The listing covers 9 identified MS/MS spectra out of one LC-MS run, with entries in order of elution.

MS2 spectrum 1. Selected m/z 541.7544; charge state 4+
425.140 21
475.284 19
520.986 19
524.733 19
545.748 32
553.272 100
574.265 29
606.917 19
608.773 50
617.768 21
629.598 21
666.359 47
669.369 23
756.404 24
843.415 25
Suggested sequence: RPPSDIHDGDGSSSSGHQSLK
Posterior probability: 90%
Lower-ranked matches: -
Mods: none; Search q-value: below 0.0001; Protein's organism: Mus musculus; Order not shown by the fragments: R1-D5, H7-D10, G16-H17, Q18-K21
Fragment assignments: HDGD internal (425.14), y4 (475.28), b10++ (545.75), b5 (553.27), b11++ (574.27), b12-H2O++ (608.77), b12++ (617.77), b6 (666.36), y6 (669.37), y7 (756.40)

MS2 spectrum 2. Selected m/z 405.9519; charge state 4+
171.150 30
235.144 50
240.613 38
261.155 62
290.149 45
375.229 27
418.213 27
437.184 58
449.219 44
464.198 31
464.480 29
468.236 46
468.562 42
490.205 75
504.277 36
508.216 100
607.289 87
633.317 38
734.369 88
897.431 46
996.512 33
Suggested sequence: ESHTAVVYTEKDNK
Posterior probability: 90%
Lower-ranked matches: -
Mods: none; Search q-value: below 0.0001; Protein's organism: Mus musculus; Order not shown by the fragments: E1-V6, K11-D12, N13-K14
Fragment assignments: y2 (261.16), b4-H2O (437.18), y7++ (449.22), y4 (504.28), b5-H2O (508.22), b6-H2O (607.29), y5 (633.32), y6 (734.37), y7 (897.43), y8 (996.51)

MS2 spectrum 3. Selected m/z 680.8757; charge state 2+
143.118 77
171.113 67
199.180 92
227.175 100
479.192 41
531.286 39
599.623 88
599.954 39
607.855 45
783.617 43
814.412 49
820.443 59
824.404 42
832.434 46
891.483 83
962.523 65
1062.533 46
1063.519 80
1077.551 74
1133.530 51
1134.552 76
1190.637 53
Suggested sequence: AVIDAAETSSLRK
Posterior probability: 90%
Lower-ranked matches: -
Mods: none; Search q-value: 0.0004; Protein's organism: Mus musculus; Order not shown by the fragments: A1-V2, E7-K13
Fragment assignments: a2 (143.12), b2 (171.11), y7 (820.44), y8 (891.48), y9 (962.52), y10 (1077.55), y11 (1190.64)

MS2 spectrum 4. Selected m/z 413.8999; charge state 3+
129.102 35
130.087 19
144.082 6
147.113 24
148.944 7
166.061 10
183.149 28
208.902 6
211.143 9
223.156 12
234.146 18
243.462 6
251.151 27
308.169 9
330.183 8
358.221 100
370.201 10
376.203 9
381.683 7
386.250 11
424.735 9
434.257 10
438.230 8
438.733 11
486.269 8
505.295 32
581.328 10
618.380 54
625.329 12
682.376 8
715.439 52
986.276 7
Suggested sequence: LHLGHTFSLSK
Posterior probability: 99%
Lower-ranked matches: -
Mods: none; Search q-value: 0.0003; Protein's organism: Mus musculus; Order not shown by the fragments: G4-H5, S8-L9
Fragment assignments: y1-H2O (129.10), y1-NH3 (130.09), y1 (147.11), a2 (223.16), y2 (234.15), b2 (251.15), HLG internal (308.17), b6++ (330.18), y10+++ (376.20), y4 (434.26), b8-H2O++ (438.23), y8++ (438.73), y9-H2O++ (486.27), y5 (581.33), y6 (682.38)

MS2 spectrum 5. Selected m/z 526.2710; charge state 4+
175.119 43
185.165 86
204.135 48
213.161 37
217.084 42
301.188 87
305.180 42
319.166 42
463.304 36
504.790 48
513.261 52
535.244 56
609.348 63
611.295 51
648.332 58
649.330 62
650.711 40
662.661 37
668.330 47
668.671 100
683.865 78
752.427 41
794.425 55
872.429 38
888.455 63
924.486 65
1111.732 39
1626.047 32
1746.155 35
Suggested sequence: VSLRAPQEFTTSHLESGSR
Posterior probability: 90%
Lower-ranked matches: -
Mods: none; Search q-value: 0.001; Protein's organism: Mus musculus; Order not shown by the fragments: S2-Q7, F9-T11, S12-H13, E15-S16, G17-S18
Fragment assignments: y1 (175.12), y3 (319.17), y5 (535.24), y11++ (611.30), y6 (648.33), y18+++ (668.33), b7 (752.43), y8 (872.43)

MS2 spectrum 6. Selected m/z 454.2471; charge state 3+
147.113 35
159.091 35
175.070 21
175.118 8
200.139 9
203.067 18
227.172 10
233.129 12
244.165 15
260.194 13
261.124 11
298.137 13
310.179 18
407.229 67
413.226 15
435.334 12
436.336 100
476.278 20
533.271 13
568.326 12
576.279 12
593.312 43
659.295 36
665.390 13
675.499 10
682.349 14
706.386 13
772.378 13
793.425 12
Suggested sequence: RQQMDLISELK
Posterior probability: 99%
Lower-ranked matches: -
Mods: none; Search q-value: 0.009; Protein's organism: Mus musculus; Order not shown by the fragments: R1-Q3, M4-D5, I7-E9
Fragment assignments: y1 (147.11), y2 (260.19), b3 (413.23), b5 (659.30), b6 (772.38)

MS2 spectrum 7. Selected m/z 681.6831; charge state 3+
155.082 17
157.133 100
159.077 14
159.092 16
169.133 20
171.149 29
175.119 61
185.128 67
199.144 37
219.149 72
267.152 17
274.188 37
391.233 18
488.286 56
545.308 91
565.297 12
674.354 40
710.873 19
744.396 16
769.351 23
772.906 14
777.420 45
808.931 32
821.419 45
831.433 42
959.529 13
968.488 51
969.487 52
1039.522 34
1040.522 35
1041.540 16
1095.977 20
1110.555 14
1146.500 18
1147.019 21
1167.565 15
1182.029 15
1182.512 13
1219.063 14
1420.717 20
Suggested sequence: QQLELDDELKSVENQVR
Posterior probability: 90%
Lower-ranked matches: -
Mods: none; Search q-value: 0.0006; Protein's organism: Mus musculus; Order not shown by the fragments: Q1-E4, L5-L9, V12-Q15
Fragment assignments: y1 (175.12), y2 (274.19), y6 (744.40), y13++ (772.91), y7 (831.43), y8 (959.53)

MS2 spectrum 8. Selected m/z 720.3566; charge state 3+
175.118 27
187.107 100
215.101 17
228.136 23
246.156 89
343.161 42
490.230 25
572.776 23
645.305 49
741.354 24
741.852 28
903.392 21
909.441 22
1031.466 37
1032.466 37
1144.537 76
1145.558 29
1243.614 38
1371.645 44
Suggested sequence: DVQFAVQQVLQEEHFDAR
Posterior probability: 99%
Lower-ranked matches: -
Mods: none; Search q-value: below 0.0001; Protein's organism: Mus musculus; Order not shown by the fragments: D1-V2, A5-Q7, H14-D16
Fragment assignments: y1 (175.12), a2 (187.11), b2 (215.10), VQ internal (228.14), y2 (246.16), b3 (343.16), b4 (490.23), y9++ (572.78), y5 (645.31), y12-H2O++ (741.35), y12-NH3++ (741.85), y7 (903.39), y8 (1031.47), y8 iso1 (1032.47), y9 (1144.54), y10 (1243.61), y11 (1371.65)

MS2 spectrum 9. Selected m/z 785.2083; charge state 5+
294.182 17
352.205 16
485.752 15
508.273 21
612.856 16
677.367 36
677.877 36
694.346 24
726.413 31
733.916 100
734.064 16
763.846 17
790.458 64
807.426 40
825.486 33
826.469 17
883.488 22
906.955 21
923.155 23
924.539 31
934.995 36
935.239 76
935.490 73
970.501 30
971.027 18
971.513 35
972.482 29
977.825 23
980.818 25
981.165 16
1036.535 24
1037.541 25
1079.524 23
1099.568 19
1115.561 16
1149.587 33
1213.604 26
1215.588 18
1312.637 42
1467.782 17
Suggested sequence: GQPPVVDGELYNEVKVEESSWLIEDGKVVTVHLEK
Posterior probability: 90%
Lower-ranked matches: -
Mods: none; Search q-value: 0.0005; Protein's organism: Mus musculus; Order not shown by the fragments: G1-V6, D7-Y11, N12-V16, E17-S20, D25-K27, T30-K35
Fragment assignments: PPV internal (294.18), PPVVD internal (508.27), y11++ (612.86), y12++ (677.37), y6 (726.41), y13++ (733.92), y14++ (790.46), y7 (825.49), y15++ (883.49), y24+++ (923.16), y8 (924.54), y19++ (1099.57), y29+++ (1115.56)

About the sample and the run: The sample was sourced from Mus musculus. Digest: trypsin. Instrument: Orbitrap Exploris 480; fragmentation: HCD.